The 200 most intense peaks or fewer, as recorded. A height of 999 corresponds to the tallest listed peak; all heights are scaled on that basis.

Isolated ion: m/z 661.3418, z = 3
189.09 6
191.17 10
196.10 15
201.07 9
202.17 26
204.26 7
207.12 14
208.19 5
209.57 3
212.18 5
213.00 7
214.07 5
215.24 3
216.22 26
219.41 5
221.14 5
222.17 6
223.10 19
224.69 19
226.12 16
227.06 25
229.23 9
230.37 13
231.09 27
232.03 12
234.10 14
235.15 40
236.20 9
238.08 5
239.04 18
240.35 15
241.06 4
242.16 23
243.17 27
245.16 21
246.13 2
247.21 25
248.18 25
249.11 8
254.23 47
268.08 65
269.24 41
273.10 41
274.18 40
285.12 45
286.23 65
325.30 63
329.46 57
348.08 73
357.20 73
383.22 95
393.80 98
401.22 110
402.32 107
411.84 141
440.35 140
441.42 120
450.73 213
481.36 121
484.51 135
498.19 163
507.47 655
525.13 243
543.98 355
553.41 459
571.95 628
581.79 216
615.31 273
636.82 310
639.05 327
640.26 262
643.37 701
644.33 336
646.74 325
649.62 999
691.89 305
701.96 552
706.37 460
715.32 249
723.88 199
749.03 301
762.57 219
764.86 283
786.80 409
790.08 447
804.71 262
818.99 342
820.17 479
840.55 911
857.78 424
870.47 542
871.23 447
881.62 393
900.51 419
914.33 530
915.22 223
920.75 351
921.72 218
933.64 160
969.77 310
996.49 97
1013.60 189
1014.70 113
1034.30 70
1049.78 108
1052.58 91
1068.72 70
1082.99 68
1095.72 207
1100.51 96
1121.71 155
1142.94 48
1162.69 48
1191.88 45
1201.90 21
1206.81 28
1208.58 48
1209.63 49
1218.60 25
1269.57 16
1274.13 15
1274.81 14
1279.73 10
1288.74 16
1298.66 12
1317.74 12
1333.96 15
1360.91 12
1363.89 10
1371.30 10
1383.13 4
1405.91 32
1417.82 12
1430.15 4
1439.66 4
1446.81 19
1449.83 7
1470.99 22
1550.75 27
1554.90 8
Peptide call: HPFEQFNLESSLIDAVK[Label:13C(6)15N(2)] (confidence 0.99)
Matched intensity: 30%
Cleavages seen: 10 of 16
Protein match: DEAD-box ATP-dependent RNA helicase CshB (cshB, A0A0H3KGR0)
Position in protein: 4-20
Precursor neutral mass: 1981.004 Da
Stretches of unproven order: H1-P2, F3-F6, S11-L12, V16-K17
Matched peaks: 235.15 = b2; 254.23 = y2; 325.30 = y3; 393.80 = b6++; 411.84 = y8-H2O++; 440.35 = y4; 450.73 = b7++; 507.47 = b8++; 553.41 = y5; 571.95 = b9++; 615.31 = b10++; 706.37 = b12-H2O++; 715.32 = b12++; 840.55 = y8; 900.51 = b7; 914.33 = b16++ or y16-H2O++; 969.77 = y9; 996.49 = b8-NH3; 1013.60 = b8; 1014.70 = b8 13C

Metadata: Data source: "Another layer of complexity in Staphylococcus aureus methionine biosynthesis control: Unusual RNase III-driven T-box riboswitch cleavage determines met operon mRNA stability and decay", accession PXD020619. The sample comes from Staphylococcus aureus subsp. aureus str. Newman. Sample details: strain: Newman; material: cells; medium: chemically defined medium without methionine; treatment: methionine addition after methionine deprivation; dose: 10 mM methionine. The proteins had been digested by trypsin. The fragment scans are low resolution (about ±0.5 m/z).